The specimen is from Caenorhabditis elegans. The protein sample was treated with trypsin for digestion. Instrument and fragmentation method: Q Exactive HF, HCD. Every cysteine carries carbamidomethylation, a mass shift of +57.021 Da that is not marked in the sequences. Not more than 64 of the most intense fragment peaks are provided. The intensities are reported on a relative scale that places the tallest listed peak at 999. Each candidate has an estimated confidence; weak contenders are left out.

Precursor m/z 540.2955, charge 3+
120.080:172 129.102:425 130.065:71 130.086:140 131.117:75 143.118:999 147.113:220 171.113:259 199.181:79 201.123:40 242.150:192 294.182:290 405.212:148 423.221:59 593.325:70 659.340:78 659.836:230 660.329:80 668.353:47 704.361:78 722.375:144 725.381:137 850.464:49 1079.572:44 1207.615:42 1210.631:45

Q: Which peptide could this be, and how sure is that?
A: {"GLIQEDLKEAVEFK": "99%"}

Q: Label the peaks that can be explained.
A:
147.11	y1
294.18	y2
423.22	y3
593.33	y5
722.38	y6
850.46	y7
1207.62	y10
668.35	y11 2+
171.11	b2
129.10	y1-H2O
130.09	y1-NH3
405.21	y3-H2O
704.36	y6-H2O
659.34	y11-H2O 2+
659.84	y11-NH3 2+
1079.57	b10-H2O
143.12	a2
242.15	internal IQ
120.08	F immonium